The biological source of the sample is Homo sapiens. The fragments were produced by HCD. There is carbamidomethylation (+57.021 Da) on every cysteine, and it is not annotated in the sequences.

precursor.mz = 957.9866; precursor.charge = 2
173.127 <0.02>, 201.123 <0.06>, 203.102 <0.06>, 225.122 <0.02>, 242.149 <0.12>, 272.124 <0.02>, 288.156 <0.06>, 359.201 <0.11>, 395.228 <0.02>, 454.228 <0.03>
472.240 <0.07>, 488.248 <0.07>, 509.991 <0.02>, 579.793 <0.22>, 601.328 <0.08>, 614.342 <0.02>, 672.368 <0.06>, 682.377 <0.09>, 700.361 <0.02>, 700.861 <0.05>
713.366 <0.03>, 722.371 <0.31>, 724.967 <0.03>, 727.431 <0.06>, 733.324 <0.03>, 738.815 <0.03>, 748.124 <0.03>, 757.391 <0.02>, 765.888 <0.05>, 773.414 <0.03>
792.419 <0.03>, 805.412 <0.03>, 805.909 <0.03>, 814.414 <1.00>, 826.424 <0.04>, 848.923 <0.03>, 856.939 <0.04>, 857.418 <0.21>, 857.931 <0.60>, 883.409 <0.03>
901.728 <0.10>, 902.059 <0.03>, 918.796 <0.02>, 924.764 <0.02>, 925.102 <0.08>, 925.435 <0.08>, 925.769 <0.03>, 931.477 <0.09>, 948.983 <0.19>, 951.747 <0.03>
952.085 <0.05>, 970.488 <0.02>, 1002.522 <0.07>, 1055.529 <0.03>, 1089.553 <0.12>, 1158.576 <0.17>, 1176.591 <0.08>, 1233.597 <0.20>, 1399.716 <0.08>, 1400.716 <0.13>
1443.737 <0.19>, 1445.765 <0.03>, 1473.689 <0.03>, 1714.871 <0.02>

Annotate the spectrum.
mz,ion
203.102,y2 +PS
359.201,y3 +R
488.248,y4 +E
601.328,y5 +L
672.368,y6 +A
773.414,y7 +T
931.477,y9 +AS
1002.522,y10 +A
1089.553,y11 +S
1176.591,y12 +S
1233.597,y13 +G
1443.737,y15 +PL
722.371,y15++
765.888,y16++ +S
814.414,y17++ +P
1714.871,y18 +S
857.931,y18++
201.123,b2 +SL
288.156,b3 +S
472.240,b5 +PS
682.377,b7 +PL
826.424,b9 +GS
1055.529,b12 +SAA
856.939,b18++
1158.576,y12-H2O
579.793,y12-H2O++
713.366,y15-H2O++
757.391,y16-NH3++
805.412,y17-H2O++
805.909,y17-NH3++
848.923,y18-H2O++
454.228,b5-H2O
173.127,a2
948.983,p-H2O++
272.124,int. SPS
395.228,int. PSPL

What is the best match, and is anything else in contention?
SLSPSPLGSSAASTALERPS [99%]

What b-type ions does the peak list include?
b2, b3, b5, b7, b9, b12 and b18.

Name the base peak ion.
At m/z 814.414 the ion is y17++, which denotes the last 17 residues (PSPLGSSAASTALERPS), charge 2+.

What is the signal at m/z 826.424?
m/z 826.424 = b9; the first 9 residues (SLSPSPLGS), charge 1+.

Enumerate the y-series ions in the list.
y2, y3, y4, y5, y6, y7, y9, y10, y11, y12, y13, y15, y16, y17 and y18.